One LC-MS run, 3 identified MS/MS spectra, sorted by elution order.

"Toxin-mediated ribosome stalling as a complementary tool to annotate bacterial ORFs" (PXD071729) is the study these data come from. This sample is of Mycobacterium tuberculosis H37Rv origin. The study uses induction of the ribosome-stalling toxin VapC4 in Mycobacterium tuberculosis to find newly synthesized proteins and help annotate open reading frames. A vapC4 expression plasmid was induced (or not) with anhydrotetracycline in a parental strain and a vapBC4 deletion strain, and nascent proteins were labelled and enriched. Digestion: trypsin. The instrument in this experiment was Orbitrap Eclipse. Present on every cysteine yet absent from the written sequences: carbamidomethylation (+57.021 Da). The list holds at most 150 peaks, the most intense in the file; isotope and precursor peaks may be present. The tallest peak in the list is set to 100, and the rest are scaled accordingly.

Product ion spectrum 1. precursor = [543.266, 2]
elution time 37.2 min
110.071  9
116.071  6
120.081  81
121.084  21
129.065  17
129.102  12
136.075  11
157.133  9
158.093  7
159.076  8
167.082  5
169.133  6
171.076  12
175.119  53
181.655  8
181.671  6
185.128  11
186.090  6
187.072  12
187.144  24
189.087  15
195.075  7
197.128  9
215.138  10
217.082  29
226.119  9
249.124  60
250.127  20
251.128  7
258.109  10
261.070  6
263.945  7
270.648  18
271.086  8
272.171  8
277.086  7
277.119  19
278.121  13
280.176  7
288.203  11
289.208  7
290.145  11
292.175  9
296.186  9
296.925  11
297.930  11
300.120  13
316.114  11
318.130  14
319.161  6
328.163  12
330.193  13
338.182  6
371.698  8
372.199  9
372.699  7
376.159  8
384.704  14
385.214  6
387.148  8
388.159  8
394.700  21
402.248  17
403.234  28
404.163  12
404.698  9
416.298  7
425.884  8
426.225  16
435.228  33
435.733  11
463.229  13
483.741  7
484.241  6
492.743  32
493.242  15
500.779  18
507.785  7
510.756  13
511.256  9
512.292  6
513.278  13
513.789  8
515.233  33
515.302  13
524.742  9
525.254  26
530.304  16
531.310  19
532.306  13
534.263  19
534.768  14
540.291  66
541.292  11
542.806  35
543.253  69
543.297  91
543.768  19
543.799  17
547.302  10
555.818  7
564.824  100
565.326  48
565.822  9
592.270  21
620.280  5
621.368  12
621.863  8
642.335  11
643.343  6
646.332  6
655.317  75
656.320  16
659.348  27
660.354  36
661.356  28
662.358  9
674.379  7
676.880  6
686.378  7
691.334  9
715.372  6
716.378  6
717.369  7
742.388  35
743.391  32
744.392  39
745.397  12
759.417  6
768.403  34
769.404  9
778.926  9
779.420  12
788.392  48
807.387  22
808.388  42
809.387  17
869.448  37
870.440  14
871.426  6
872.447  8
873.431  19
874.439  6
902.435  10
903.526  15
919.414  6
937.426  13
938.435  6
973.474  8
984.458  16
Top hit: TDTLDHIDR - very strong
Calculated monoisotopic mass: 1084.5149 Da
Bond coverage: 8 of 8
From protein: Probable lipoprotein aminopeptidase LpqL (lpqL, P96264)
Residues the ladder does not order: none
Assigned peaks: y5 655.317 | y4 540.291 | y1 175.119 | y7 869.448 | y6 768.403 | y7++ 435.228 | y8++ 492.743 | b2 217.082 | y3 403.234 | precursor-H2O++ 534.263 | y4++ 270.648 | y5 isotope 656.320 | y7-H2O++ 426.225 | y8++ isotope 493.242 | a2 189.087 | b3 318.130 | precursor-H2O++ isotope 534.768 | y6++ 384.704 | b3-H2O 300.120 | y5++ 328.163 | y2 290.145 | y4 isotope 541.292 | y7++ isotope 435.733 | imm. H 110.071 | y6 isotope 769.404 | y1-NH3 158.093 | y8-H2O++ 483.741 | y5-H2O++ 319.161 | y3-H2O 385.214 | y8-H2O++ isotope 484.241

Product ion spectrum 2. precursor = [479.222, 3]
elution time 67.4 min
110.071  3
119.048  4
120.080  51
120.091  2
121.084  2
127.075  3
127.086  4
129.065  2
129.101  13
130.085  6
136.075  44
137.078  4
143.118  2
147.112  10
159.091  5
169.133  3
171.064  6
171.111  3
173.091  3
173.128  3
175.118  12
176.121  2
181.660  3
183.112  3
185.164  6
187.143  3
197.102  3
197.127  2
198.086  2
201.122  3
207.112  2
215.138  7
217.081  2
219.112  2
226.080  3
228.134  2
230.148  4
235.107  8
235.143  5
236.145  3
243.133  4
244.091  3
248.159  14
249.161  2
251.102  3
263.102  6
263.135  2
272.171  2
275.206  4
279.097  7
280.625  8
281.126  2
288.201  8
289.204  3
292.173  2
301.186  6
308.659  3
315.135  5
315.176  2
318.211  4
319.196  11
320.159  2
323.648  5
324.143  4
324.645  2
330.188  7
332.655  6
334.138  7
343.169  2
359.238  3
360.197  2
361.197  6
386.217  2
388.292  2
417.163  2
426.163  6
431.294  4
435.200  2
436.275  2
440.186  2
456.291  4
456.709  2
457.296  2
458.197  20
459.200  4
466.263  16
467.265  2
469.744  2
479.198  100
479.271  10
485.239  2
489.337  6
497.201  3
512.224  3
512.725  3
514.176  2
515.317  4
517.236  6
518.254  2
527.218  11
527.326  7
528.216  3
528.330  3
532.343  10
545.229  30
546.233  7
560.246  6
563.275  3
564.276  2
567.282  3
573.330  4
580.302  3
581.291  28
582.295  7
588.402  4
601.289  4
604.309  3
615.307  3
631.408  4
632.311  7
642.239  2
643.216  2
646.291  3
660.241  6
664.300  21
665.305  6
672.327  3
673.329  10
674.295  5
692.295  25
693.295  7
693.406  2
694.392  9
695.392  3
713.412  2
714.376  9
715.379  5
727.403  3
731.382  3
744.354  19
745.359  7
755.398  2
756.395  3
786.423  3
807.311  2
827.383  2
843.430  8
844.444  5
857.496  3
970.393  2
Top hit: GREDSFYDFATK - very strong
Calculated monoisotopic mass: 1434.6416 Da
Bond coverage: 9 of 11
From protein: D-alanine--D-alanine ligase (ddl, P9WP31)
Residues the ladder does not order: G1-E3
Assigned peaks: imm. F 120.080 | imm. Y 136.075 | b5 545.229 | y5 581.291 | b6 692.295 | a6 664.300 | b4 458.197 | y6 744.354 | y4 466.263 | y2 248.159 | y1-H2O 129.101 | y3 319.196 | b5-H2O 527.218 | y1 147.112 | SF internal 235.107 | b5 isotope 546.233 | y6 isotope 745.359 | b6 isotope 693.295 | y5 isotope 582.295 | YD internal 279.097 | DFA internal 334.138 | a6 isotope 665.305 | y3-H2O 301.186 | DF internal 263.102 | a5 517.236 | y1-NH3 130.085 | FYD internal 426.163 | b4 isotope 459.200 | imm. Y isotope 137.078 | y2-H2O 230.148 | b2-NH3 197.102 | y5-H2O 563.275 | YD-CO internal 251.102 | AT internal 173.091 | YDFA internal 497.201 | imm. F isotope 121.084 | y4 isotope 467.265 | b3 343.169 | FA internal 219.112 | SF-CO internal 207.112 | y2 isotope 249.161 | b8 970.393 | FAT internal 320.159 | a3 315.176 | b4-H2O 440.186 | y5-H2O isotope 564.276

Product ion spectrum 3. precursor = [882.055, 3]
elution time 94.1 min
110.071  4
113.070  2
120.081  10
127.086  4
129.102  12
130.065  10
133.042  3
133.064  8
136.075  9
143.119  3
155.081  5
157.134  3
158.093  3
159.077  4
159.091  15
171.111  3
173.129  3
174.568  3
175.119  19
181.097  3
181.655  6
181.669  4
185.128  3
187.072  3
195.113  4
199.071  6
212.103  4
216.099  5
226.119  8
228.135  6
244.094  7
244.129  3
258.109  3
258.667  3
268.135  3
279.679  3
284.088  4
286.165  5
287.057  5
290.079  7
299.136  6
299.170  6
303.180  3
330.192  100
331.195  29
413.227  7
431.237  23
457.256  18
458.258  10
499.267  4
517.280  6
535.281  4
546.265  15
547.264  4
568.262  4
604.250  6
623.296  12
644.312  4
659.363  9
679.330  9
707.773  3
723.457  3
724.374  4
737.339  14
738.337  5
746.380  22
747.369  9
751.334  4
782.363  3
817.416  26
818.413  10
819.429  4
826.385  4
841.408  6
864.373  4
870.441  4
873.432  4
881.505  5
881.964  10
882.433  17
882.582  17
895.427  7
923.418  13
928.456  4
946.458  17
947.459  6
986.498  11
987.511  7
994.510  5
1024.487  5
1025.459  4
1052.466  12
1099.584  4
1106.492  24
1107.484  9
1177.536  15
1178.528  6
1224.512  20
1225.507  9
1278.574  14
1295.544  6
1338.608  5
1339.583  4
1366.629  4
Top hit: FRGFDNWEGDAATACEASLDQQR - very strong
Calculated monoisotopic mass: 2643.1408 Da
Bond coverage: 16 of 22
From protein: ESX-1 secretion-associated protein EspB (espB, P9WJD9)
Residues the ladder does not order: F1-D5, G9-D10, S18-L19
Assigned peaks: y7 817.416 | y9 1106.492 | y3 431.237 | y6 746.380 | b10 1224.512 | y1 175.119 | y8 946.458 | y4 546.265 | y10 1177.536 | imm. W 159.091 | b6 737.339 | y11 1278.574 | b7 923.418 | b5 623.296 | b8 1052.466 | y7 isotope 818.413 | imm. F 120.081 | b10 isotope 1225.507 | AAT-H2O internal 226.119 | a7 895.427 | DQ internal 244.094 | CE internal 290.079 | y3-H2O 413.227 | b11 1295.544 | y8 isotope 947.459 | b10-NH3++ 604.250 | b6 isotope 738.337 | b2-H2O 286.165 | DQ-CO internal 216.099 | AS internal 159.077 | y4 isotope 547.264 | y8-H2O 928.456 | DAA internal 258.109 | y1-NH3 158.093 | EG internal 187.072 | y2 303.180 | AAT internal 244.129 | imm. C(cam) 133.042